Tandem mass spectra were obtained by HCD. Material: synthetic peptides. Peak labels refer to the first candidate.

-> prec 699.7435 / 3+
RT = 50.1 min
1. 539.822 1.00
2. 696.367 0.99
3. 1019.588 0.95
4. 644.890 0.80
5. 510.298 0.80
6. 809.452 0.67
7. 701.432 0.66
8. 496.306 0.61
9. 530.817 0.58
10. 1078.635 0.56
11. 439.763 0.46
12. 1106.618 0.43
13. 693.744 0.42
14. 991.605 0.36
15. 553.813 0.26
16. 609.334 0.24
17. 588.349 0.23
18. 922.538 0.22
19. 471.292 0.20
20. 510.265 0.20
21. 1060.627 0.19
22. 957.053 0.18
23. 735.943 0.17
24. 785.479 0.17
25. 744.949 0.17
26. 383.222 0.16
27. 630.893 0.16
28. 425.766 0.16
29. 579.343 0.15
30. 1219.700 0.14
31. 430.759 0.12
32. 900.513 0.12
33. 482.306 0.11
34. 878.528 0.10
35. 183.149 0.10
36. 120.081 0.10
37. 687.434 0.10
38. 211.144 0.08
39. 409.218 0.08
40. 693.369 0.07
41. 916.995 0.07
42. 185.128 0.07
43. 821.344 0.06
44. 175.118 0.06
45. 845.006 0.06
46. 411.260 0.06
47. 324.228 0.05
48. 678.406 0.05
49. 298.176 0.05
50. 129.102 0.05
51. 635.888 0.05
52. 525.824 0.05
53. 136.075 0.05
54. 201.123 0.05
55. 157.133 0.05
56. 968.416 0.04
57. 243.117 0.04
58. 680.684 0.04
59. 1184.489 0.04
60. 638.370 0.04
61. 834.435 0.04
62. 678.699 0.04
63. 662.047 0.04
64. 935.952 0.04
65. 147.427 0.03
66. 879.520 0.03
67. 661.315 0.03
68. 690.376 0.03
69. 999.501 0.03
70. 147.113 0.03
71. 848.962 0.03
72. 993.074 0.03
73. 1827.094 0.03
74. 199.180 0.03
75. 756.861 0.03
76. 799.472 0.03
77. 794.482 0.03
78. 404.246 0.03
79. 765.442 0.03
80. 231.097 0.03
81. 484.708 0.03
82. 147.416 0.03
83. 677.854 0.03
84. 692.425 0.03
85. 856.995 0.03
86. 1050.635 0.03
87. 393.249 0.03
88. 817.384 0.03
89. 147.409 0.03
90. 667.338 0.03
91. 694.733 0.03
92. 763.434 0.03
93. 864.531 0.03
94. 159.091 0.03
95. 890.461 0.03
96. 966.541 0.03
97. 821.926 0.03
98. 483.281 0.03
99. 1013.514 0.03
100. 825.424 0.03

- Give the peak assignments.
  imm(F) (120.08), a2 (157.13), y1 (175.12), internal PL-CO (183.15), b2 (185.13), internal LS (201.12), internal PL (211.14), internal LSP (298.18), internal PLL (324.23), b7 2+ (383.22), y3 (409.22), internal LLSP (411.26), b8-H2O 2+ (430.76), b8 2+ (439.76), b9 2+ (496.31), y4 (510.27), y9 2+ (510.30), b10-H2O 2+ (530.82), b10 2+ (539.82), y10 2+ (553.81), b11-H2O 2+ (579.34), b11 2+ (588.35), y5 (609.33), b12-H2O 2+ (635.89), y17 3+ (638.37), b12 2+ (644.89), y18 3+ (662.05), b6 (678.41), b13-H2O 2+ (692.43), precursor-H2O 3+ (693.74), y6 (696.37), b13 2+ (701.43), b14-H2O 2+ (735.94), b14 2+ (744.95), b7 (765.44), b15-H2O 2+ (785.48), b15 2+ (794.48), y7 (809.45), b16 2+ (845.01), y15 2+ (857.00), b8 (878.53), b17-H2O 2+ (879.52), y16 2+ (900.51), y8 (922.54), y17 2+ (957.05), b9 (991.61), y9 (1019.59), a10 (1050.64), b10-H2O (1060.63), b10 (1078.64), y10 (1106.62), y11 (1219.70)

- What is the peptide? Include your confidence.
  LALSRHSLLSPLLSVTSFR
Chance of being right: 99%